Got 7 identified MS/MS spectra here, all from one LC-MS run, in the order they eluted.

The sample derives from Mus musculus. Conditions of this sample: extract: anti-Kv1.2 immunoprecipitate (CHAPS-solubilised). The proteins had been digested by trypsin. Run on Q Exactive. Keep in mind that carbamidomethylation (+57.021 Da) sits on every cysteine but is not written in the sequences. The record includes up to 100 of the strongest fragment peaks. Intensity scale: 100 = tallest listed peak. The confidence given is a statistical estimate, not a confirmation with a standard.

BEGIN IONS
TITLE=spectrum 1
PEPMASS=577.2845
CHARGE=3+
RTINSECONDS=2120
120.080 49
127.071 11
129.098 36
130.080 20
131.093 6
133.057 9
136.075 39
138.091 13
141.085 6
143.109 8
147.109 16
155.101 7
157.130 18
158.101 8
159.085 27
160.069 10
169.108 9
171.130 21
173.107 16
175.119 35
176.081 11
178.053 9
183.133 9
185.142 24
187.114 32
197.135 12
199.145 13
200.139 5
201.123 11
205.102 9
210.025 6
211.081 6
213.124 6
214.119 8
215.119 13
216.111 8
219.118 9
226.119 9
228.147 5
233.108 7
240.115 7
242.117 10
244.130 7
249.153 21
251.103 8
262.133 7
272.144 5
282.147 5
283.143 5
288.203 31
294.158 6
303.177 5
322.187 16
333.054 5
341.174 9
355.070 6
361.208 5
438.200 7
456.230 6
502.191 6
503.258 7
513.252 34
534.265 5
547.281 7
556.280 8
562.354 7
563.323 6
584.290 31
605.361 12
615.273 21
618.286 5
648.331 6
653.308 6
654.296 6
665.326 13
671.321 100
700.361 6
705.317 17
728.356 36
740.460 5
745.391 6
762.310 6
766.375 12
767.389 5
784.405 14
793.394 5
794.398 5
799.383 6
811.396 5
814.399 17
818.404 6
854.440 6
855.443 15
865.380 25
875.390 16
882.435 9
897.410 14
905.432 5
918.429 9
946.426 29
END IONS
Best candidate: DDRDLIM[Oxidation]ALSAGGHSR [very high, 99%]
Mass error: +6.0 ppm | Explained intensity: 30% | Cleavages seen: 10 of 15 | Taxon: Mus musculus
Peak identities:
y1 175.12
b7++ 438.20
y4 456.23
b4 502.19
y5 513.25
y6 584.29
b5 615.27
y7-H2O 653.31
y7-NH3 654.30
y7 671.32
a6 700.36
b6 728.36
y8 784.41
y15-NH3++ 799.38
b7-CH4SO 811.40
y9 855.44
b7 875.39
b8-CH4SO 882.44
a8 918.43
b8 946.43

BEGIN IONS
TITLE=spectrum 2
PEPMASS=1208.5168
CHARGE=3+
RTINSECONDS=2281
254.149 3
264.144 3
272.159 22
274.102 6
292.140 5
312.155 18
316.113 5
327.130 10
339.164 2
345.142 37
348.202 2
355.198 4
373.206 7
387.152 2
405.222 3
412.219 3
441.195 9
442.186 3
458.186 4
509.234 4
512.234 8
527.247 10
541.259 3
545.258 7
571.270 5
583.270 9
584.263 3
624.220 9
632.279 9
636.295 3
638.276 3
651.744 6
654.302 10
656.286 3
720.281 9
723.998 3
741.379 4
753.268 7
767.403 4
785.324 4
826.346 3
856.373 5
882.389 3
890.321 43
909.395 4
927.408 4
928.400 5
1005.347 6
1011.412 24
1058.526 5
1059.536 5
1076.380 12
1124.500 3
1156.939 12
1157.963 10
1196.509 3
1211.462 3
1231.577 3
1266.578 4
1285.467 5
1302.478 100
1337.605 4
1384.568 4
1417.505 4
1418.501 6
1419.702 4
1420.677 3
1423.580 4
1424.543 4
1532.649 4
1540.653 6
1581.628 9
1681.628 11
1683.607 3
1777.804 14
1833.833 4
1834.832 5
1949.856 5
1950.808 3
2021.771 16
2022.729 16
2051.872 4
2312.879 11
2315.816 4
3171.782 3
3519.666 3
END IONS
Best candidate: TVATGDPVDEAAALPGHPQDTYDPEADHECCER [high, 90%]
Mass error: +2.0 ppm | Explained intensity: 64% | Cleavages seen: 15 of 32 | Taxon: Mus musculus
Peak identities:
b3-H2O 254.15
b3 272.16
internal TGD 274.10
internal PGH 292.14
internal DPV 312.16
internal DEA 316.11
internal QDT-H2O 327.13
internal QDT 345.14
b4-H2O 355.20
b4 373.21
internal DEAA 387.15
internal LPGH 405.22
b5-H2O 412.22
internal PVDE 441.20
internal PVDEA 512.23
b6-H2O 527.25
b6 545.26
internal PVDEAA 583.27
y4 624.22
internal PGHPQD 632.28
y10++ 651.74
internal PQDTYD 720.28
b8 741.38
y5 753.27
y6 890.32
y7 1005.35
y8 1076.38
y19++ 1156.94
y10-NH3 1285.47
y10 1302.48
y24++ 1384.57
y11 1417.51
y11 13C 1418.50
y13 1681.63
y16 2021.77
y19 2312.88

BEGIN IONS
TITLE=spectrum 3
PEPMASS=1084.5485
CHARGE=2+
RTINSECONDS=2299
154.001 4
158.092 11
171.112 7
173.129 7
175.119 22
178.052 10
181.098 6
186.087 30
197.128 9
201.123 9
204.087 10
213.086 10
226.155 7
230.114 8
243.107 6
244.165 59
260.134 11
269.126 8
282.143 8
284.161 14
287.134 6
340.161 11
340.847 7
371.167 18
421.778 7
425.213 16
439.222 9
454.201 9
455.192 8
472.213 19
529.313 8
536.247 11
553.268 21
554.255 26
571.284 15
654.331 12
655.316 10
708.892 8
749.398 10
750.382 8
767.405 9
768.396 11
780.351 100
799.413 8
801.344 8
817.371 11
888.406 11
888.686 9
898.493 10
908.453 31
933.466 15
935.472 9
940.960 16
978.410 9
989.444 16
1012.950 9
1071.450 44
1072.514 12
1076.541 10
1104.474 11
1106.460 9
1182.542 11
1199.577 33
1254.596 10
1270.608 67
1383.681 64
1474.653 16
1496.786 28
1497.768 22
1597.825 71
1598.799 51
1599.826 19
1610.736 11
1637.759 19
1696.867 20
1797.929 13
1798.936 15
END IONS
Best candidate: NAGQTVTIIAQYKPEEYSR [very high, 99%]
Mass error: -3.9 ppm | Explained intensity: 58% | Cleavages seen: 14 of 18 | Taxon: Mus musculus
Peak identities:
a2 158.09
internal TV-CO 173.13
y1 175.12
b2 186.09
internal TV 201.12
internal KP 226.16
internal QT 230.11
b3 243.11
internal GQT-H2O 269.13
internal GQT 287.13
b4 371.17
y3 425.21
b5-H2O 454.20
b5-NH3 455.19
b5 472.21
y4-H2O 536.25
b6-H2O 553.27
y4 554.26
b6 571.28
b7-H2O 654.33
b7-NH3 655.32
b8-H2O 767.41
b8-NH3 768.40
y6 780.35
y13++ 799.41
b9 898.49
y7 908.45
y9-NH3 1182.54
y9 1199.58
y10 1270.61
y11 1383.68
y12 1496.79
y13 1597.83
y14 1696.87
y15 1797.93
y15 13C 1798.94

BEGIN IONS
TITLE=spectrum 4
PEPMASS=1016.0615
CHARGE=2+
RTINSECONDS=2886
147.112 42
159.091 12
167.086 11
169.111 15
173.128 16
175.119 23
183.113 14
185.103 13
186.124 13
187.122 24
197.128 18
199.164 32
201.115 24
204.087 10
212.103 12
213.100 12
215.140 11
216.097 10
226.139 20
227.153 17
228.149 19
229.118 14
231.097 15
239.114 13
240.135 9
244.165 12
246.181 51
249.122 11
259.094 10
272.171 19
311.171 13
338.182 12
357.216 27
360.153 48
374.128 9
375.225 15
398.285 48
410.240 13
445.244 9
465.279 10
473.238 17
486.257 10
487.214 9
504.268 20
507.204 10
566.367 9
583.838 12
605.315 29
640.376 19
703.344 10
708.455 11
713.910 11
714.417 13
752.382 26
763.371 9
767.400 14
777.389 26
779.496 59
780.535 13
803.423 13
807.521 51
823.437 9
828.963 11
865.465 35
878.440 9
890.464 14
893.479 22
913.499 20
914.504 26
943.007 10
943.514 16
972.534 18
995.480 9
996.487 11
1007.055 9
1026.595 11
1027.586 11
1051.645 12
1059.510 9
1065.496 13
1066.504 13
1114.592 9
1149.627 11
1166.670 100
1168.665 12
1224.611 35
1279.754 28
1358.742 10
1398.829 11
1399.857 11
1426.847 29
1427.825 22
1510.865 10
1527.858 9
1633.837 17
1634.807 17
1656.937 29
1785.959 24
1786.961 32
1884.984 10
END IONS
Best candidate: LKRPVNVPFDIFTEEVK [very high, 99%]
Mass error: -5.7 ppm | Explained intensity: 55% | Cleavages seen: 11 of 16 | Taxon: Mus musculus
Peak identities:
y1 147.11
internal PV 197.13
internal DI 229.12
internal TE 231.10
y2 246.18
internal FT 249.12
internal EE 259.09
internal PVN 311.17
y3-H2O 357.22
internal PFD 360.15
y3 375.23
b3 398.29
internal PVNV 410.24
internal PFDI 473.24
y4-H2O 486.26
y4 504.27
internal FTEE 507.20
b10++ 583.84
y5 605.32
b11++ 640.38
b6 708.46
b12++ 713.91
b12++ 13C 714.42
y6 752.38
b7 807.52
b14++ 828.96
y7 865.47
b15++ 893.48
b16++ 943.01
b16++ 13C 943.51
prec-H2O++ 1007.06
b9 1051.65
b10-NH3 1149.63
b10 1166.67
y10 1224.61
b11 1279.75
a12 1398.83
b12 1426.85
b13-NH3 1510.87
b13 1527.86
y14 1633.84
b14 1656.94
b15 1785.96
b15 13C 1786.96
b16 1884.98

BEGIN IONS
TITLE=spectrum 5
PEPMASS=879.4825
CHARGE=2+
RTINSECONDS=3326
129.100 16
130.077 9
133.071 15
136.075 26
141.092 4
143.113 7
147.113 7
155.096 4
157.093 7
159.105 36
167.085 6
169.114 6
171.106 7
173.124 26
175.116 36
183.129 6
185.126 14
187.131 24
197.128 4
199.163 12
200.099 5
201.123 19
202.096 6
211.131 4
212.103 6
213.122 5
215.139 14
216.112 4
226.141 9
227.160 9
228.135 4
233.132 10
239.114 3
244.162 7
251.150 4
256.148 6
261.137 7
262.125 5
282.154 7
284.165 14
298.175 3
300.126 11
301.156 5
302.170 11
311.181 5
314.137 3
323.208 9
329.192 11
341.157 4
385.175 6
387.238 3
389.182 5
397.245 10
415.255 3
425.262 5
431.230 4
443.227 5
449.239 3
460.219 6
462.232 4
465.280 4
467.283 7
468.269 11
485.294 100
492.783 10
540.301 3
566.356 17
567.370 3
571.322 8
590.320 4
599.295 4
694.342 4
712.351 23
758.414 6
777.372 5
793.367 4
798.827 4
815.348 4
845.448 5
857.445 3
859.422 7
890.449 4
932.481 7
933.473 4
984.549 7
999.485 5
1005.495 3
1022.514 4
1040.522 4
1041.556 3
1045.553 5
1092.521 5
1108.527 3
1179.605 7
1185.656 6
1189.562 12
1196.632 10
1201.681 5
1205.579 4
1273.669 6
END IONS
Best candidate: TLSLFPDTLLGDPGRR [high, 90%]
Mass error: +1.9 ppm | Explained intensity: 30% | Cleavages seen: 7 of 15 | Taxon: Mus musculus
Peak identities:
y1 175.12
b2-H2O 197.13
b2 215.14
b3-H2O 284.17
b3 302.17
internal PGR 311.18
b4-H2O 397.25
b4 415.26
y4-H2O 467.28
y4-NH3 468.27
y4 485.29
y9++ 492.78
internal PDTLL 540.30
b8-H2O 857.45
y9 984.55
y11-NH3 1179.61
y11 1196.63
b12 1273.67

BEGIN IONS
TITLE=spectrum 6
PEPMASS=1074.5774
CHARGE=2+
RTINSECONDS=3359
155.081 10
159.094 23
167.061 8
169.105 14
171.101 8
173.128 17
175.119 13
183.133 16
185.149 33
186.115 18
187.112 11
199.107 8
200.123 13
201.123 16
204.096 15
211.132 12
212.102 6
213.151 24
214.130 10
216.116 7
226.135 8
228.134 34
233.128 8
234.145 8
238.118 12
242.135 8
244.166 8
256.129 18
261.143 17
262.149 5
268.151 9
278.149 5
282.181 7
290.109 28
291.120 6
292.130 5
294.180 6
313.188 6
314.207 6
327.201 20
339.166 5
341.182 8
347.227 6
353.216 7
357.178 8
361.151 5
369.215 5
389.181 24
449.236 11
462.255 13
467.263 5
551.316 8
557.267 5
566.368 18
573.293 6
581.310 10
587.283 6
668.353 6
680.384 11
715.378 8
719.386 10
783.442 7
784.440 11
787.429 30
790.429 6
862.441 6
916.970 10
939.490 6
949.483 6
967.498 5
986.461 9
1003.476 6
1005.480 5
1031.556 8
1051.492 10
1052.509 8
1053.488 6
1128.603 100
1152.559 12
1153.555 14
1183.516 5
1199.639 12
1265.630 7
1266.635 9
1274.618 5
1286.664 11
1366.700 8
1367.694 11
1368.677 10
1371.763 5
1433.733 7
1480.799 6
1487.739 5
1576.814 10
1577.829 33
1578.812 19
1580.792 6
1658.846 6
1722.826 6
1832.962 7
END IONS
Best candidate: INVVAAM[Oxidation]FSAPPFPAAVSSQK [high, 90%]
Mass error: +14.8 ppm | Explained intensity: 29% | Cleavages seen: 11 of 20 | Taxon: Mus musculus
Peak identities:
b2 228.13
internal SAP-H2O 238.12
internal SAP 256.13
internal NVV 313.19
b3 327.20
y4 449.24
b6-NH3 551.32
internal PPFPAA 581.31
b7 715.38
y8 787.43
b8 862.44
b9 949.48
b10-NH3 1003.48
y10 1031.56
y11 1128.60
y12 1199.64
y13 1286.66
y14 1433.73
y15 1580.79
y17-CH4SO 1658.85
y17 1722.83

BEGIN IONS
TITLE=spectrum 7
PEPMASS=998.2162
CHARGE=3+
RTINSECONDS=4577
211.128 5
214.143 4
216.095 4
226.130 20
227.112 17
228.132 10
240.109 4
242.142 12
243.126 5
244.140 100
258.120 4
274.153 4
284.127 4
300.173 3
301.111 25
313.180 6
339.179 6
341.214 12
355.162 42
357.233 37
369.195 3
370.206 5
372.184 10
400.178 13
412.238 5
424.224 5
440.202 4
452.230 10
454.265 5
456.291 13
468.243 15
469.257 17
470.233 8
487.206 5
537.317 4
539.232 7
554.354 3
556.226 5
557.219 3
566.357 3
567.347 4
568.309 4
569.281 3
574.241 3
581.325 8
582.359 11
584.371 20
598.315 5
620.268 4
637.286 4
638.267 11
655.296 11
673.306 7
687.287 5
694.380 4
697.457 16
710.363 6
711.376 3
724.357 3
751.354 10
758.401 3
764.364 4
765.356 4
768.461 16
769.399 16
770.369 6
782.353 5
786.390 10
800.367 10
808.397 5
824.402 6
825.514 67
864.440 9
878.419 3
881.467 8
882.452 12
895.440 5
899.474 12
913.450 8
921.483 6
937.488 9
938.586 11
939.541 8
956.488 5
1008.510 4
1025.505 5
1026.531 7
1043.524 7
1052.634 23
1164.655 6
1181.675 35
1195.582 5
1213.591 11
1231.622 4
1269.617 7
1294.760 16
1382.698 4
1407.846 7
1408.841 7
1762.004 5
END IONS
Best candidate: NEGVSSVLLGSSTPEQLIENLGAIQVLPK [very high, 99%]
Mass error: +4.7 ppm | Explained intensity: 43% | Cleavages seen: 19 of 28 | Taxon: Mus musculus
Peak identities:
a2 216.10
b3 301.11
internal IQV 341.21
internal GAIQ 370.21
a4 372.18
b4 400.18
internal PEQL 468.24
b5 487.21
b6-H2O 556.23
b6-NH3 557.22
y5-NH3 567.35
b6 574.24
internal PEQLI 581.33
y5 584.37
b7-H2O 655.30
b7 673.31
y6 697.46
internal PEQLIE 710.36
a8 758.40
y14++ 768.46
b8 786.39
y8 825.51
b9-H2O 881.47
b9-NH3 882.45
b9 899.47
y9 938.59
b10 956.49
b11-H2O 1025.51
b11 1043.52
y10 1052.63
y11-NH3 1164.66
y11 1181.68
b13-H2O 1213.59
y12 1294.76
y13 1407.85
y13 13C 1408.84
y16 1762.00